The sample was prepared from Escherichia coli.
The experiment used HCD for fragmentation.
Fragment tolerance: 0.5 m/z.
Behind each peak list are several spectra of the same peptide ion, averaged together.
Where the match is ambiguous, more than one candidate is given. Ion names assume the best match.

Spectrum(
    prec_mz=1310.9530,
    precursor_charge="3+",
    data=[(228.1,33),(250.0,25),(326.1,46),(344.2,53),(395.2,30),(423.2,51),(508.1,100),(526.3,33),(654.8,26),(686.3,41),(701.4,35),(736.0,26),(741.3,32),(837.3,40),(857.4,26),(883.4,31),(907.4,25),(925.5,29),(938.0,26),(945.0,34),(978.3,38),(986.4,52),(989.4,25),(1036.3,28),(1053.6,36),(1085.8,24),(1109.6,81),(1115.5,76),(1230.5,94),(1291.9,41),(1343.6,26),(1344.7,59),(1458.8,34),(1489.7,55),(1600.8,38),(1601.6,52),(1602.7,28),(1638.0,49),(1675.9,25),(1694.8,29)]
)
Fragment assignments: y3 423.2, y7 857.4, y8 986.4, y9 1115.5, y10 1230.5, y11 1343.6, y13 1600.8, y27(2+) 1638.0, b3 344.2, b13(2+) 736.0, b5-18 526.3
Peptide candidates:
- ETILSLPGSEWEKEDYLNLIEQLDEEGFDDFTR 90%
Formula: C175H260N40O63
Calculated mass: 3929.8371 Da
Intensity explained: 32%
Bonds covered: 10 of 32
Protein: Ribosomal protein S12 methylthiotransferase accessory factor YcaO (ycaO, P75838)
Species: Escherichia coli